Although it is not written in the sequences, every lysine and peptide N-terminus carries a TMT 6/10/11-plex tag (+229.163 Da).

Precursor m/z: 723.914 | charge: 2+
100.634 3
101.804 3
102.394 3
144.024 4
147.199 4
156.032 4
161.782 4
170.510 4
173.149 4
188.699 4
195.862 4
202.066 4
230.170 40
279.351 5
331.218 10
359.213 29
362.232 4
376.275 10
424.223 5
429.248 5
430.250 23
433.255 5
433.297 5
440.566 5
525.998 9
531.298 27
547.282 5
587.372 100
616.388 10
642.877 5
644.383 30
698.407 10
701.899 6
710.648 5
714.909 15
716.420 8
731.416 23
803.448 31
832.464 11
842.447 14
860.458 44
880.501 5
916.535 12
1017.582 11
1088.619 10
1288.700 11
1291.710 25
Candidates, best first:
- EATLSEPGGK | 99%
Calculated mass: 1445.8132 Da | Explained intensity: 76% | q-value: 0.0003 | Observed mass: 1445.813 Da
Peak identities:
100.634 3 n/a
101.804 3 n/a
102.394 3 n/a
144.024 4 n/a
147.199 4 n/a
156.032 4 n/a
161.782 4 n/a
170.510 4 n/a
173.149 4 n/a
188.699 4 n/a
195.862 4 n/a
202.066 4 n/a
230.170 40 tag ion
279.351 5 n/a
331.218 10 a1
359.213 29 b1
362.232 4 n/a
376.275 10 y1
424.223 5 n/a
429.248 5 n/a
430.250 23 b2
433.255 5 n/a
433.297 5 y2
440.566 5 n/a
525.998 9 n/a
531.298 27 b3
547.282 5 n/a
587.372 100 y4
616.388 10 a4
642.877 5 n/a
644.383 30 b4
698.407 10 y5-H2O
701.899 6 n/a
710.648 5 n/a
714.909 15 precursor-H2O^2
716.420 8 y5
731.416 23 b5
803.448 31 y6
832.464 11 a6
842.447 14 b6-H2O
860.458 44 b6
880.501 5 n/a
916.535 12 y7
1017.582 11 y8
1088.619 10 y9
1288.700 11 n/a
1291.710 25 n/a

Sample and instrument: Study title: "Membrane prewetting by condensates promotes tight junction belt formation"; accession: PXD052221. The origin of the sample is Canis lupus familiaris. The sample: strain: MDCK-II. The digesting enzyme was trypsin. What were the spectra measured on? Orbitrap Fusion Lumos.